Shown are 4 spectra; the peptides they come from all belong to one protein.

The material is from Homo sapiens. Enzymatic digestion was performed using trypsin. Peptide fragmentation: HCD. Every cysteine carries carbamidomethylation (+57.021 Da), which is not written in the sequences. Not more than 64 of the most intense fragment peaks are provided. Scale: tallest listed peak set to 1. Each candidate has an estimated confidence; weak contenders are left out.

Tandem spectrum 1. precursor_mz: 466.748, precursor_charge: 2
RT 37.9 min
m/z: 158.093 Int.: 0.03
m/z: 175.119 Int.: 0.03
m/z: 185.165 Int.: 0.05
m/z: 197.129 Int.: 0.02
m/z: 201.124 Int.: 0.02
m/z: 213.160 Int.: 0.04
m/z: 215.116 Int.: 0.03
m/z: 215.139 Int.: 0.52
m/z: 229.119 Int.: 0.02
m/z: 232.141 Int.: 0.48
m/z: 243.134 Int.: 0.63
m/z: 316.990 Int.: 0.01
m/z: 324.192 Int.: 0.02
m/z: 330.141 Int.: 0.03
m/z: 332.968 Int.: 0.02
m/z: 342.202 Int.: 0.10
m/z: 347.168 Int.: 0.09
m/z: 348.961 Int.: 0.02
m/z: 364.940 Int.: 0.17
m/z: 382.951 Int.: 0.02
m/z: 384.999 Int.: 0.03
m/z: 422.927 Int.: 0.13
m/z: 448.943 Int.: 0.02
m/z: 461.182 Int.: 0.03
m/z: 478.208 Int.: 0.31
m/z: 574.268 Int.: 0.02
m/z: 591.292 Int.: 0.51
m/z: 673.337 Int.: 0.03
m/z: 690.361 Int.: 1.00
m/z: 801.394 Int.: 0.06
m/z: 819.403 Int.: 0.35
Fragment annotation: y1-17 at 158.093, y1 at 175.119, int(VL-28) at 185.165, int(EV-28) at 201.124, int(VL) at 213.160, y2-17 at 215.116, a2 at 215.139, int(EV) at 229.119, y2 at 232.141, b2 at 243.134, b3-18 at 324.192, y3-17 at 330.141, b3 at 342.202, y3 at 347.168, y4-17 at 461.182, y4 at 478.208, y5-17 at 574.268, y5 at 591.292, y6-17 at 673.337, y6 at 690.361, y7-18 at 801.394, y7 at 819.403
Sequence: IEVLMN(+0.98)GR
Match confidence: 0.99
Runners-up: none in contention

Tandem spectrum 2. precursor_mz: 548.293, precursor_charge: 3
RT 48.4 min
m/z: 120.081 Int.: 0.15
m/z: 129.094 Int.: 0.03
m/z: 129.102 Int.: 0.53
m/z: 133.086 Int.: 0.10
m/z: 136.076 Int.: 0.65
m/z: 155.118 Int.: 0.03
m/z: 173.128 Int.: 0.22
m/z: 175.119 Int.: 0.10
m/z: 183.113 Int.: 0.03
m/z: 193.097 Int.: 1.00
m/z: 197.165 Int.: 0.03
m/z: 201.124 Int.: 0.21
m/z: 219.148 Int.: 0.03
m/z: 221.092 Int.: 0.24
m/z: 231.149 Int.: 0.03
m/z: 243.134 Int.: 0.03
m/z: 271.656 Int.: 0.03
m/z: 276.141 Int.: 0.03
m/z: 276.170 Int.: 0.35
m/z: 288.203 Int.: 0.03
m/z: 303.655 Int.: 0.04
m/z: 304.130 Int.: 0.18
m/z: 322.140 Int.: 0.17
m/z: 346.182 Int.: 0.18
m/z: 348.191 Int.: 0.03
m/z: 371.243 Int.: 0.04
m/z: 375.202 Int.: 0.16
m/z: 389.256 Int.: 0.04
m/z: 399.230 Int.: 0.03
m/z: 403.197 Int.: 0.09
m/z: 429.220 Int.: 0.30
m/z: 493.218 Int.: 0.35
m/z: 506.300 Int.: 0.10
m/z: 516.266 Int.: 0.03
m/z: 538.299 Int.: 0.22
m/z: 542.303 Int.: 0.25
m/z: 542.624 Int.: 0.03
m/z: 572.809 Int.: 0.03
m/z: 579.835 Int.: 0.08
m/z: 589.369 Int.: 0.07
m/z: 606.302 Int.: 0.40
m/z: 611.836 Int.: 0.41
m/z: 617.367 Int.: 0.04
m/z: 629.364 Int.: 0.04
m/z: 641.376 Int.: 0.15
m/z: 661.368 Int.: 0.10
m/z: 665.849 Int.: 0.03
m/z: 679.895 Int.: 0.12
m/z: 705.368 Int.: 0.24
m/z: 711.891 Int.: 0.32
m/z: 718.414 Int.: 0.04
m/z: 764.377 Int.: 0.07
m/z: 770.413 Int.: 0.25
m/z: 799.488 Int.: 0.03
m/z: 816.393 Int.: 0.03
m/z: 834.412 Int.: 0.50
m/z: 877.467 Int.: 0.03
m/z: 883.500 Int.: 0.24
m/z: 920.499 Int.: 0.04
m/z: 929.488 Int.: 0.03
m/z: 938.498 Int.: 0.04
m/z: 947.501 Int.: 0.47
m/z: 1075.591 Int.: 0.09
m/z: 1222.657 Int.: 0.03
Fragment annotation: imm. F at 120.081, imm. Y at 136.076, int(TV-28) at 173.128, y1 at 175.119, int(TV-18) at 183.113, a2 at 193.097, int(TV) at 201.124, b2 at 221.092, int(IE) at 243.134, y5-64(2+) at 271.656, int(FK) at 276.170, y5(2+) at 303.655, b3-18 at 304.130, b3 at 322.140, y3 at 346.182, int(TVF) at 348.191, int(FKI) at 389.256, b4-18 at 403.197, y4-64 at 429.220, y4 at 493.218, y9-64(2+) at 506.300, y9(2+) at 538.299, y5-64 at 542.303, y10-64(2+) at 579.835, y5 at 606.302, y10(2+) at 611.836, y6-64 at 641.376, y11(2+) at 661.368, y12-64(2+) at 679.895, y6 at 705.368, y12(2+) at 711.891, y7-64 at 770.413, y7 at 834.412, y8-64 at 883.500, y8-18 at 929.488, b8 at 938.498, y8 at 947.501, y9 at 1075.591, y10 at 1222.657
Sequence: GYTVFKIEVLM(+15.99)NGR
Match confidence: 0.99
Runners-up: none in contention

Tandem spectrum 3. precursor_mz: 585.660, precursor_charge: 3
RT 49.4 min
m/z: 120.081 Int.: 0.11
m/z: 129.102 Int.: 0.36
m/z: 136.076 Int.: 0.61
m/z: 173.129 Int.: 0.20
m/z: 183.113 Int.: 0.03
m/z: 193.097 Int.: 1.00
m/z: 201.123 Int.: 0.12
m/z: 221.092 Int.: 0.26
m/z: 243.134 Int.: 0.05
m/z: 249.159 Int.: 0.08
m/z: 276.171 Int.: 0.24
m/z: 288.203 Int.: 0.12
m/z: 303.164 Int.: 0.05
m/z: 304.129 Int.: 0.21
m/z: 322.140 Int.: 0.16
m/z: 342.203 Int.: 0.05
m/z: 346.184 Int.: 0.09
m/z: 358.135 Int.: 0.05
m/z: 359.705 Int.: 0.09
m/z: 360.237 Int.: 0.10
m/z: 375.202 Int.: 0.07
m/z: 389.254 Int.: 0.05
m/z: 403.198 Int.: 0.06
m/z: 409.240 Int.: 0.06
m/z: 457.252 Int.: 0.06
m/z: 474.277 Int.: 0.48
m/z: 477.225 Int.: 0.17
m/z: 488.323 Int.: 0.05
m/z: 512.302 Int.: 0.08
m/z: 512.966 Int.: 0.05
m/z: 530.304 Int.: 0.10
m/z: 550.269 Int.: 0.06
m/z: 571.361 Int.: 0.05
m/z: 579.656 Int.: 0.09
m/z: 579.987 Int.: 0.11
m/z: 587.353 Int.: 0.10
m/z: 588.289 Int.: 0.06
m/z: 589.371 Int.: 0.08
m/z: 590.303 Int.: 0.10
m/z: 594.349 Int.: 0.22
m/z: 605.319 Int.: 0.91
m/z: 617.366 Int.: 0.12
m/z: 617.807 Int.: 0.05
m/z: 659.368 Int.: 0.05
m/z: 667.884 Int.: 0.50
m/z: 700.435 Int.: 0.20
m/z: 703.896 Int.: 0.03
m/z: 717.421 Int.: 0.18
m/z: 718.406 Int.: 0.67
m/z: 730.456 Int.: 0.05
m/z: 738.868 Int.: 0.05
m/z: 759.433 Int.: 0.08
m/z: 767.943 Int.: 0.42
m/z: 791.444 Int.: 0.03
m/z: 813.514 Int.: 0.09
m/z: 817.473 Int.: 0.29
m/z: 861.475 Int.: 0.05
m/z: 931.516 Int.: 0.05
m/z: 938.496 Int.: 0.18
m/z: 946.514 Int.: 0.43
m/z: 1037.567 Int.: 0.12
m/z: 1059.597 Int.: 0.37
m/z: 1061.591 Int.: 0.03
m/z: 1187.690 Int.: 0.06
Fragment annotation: imm. F at 120.081, y1-18 at 129.102, imm. Y at 136.076, int(TV-28) at 173.129, int(TV-18) at 183.113, a2 at 193.097, int(TV) at 201.123, b2 at 221.092, int(IE) at 243.134, int(FK) at 276.171, y5(2+) at 303.164, b3-18 at 304.129, b3 at 322.140, int(IEV) at 342.203, y6(2+) at 359.705, y3 at 360.237, int(FKI) at 389.254, b4-18 at 403.198, y7(2+) at 409.240, y4-17 at 457.252, y4 at 474.277, int(VFKI) at 488.323, y9(2+) at 530.304, b5-18 at 550.269, parent-18(3+) at 579.656, parent-17(3+) at 579.987, y5-17 at 588.289, y10(2+) at 594.349, y5 at 605.319, y11-17(2+) at 659.368, y11(2+) at 667.884, y12(2+) at 717.421, y6 at 718.406, y13-17(2+) at 759.433, y13(2+) at 767.943, b7-18 at 791.444, y7 at 817.473, b8 at 938.496, y8 at 946.514, b9 at 1037.567, y9 at 1059.597, y10 at 1187.690
Sequence: GYTVFKIEVLMNGRK
Match confidence: 0.99
Runners-up: none in contention

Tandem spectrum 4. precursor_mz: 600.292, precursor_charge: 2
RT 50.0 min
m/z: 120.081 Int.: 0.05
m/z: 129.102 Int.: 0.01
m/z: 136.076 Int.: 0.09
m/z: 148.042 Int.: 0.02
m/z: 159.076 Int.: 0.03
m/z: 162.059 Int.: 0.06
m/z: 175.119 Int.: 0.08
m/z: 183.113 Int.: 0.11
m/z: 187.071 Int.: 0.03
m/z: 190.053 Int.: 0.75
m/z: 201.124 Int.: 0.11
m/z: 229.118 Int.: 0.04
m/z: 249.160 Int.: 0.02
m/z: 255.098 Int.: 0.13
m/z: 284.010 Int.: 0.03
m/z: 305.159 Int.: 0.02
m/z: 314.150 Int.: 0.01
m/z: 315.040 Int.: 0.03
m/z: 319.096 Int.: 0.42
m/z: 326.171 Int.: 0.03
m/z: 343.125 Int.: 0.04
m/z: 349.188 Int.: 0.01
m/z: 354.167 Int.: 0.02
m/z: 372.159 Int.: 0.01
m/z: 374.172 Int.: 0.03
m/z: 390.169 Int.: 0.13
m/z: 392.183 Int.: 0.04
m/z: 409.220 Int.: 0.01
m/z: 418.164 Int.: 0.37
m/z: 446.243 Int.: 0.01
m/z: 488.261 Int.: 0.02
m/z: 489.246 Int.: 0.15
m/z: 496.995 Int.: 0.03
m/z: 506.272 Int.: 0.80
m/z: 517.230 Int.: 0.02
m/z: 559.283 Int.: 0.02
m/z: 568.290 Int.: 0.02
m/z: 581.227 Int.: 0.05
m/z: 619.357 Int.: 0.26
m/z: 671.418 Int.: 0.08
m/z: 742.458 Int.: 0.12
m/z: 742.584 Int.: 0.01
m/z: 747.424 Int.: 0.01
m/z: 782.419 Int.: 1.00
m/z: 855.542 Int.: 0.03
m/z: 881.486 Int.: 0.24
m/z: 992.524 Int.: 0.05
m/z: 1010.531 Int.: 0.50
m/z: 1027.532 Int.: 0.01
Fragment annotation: imm. F at 120.081, imm. Y at 136.076, a1 at 162.059, y1 at 175.119, b1 at 190.053, int(EV-28) at 201.124, int(EV) at 229.118, b2-64 at 255.098, y2-17 at 305.159, b2 at 319.096, b3-64 at 354.167, int(EVY-18) at 374.172, a3 at 390.169, int(EVY) at 392.183, y3 at 409.220, b3 at 418.164, y4-18 at 488.261, y4-17 at 489.246, y4 at 506.272, b4-64 at 517.230, parent-64(2+) at 568.290, b4 at 581.227, y5 at 619.357, y6 at 782.419, y7 at 881.486, y8-18 at 992.524, y8 at 1010.531
Sequence: (+42.01)-M(+15.99)EVYIPSFR
Match confidence: 0.99
Runners-up: none in contention

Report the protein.
Sorting nexin-24 (SNX24, Q9Y343).

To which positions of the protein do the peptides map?
MEVYIPSFR (1-9), GYTVFKIEVLMNGR (18-31), GYTVFKIEVLMNGRK (18-32), IEVLMNGR (24-31).

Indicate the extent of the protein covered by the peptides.
24 of 169 residues covered (14%).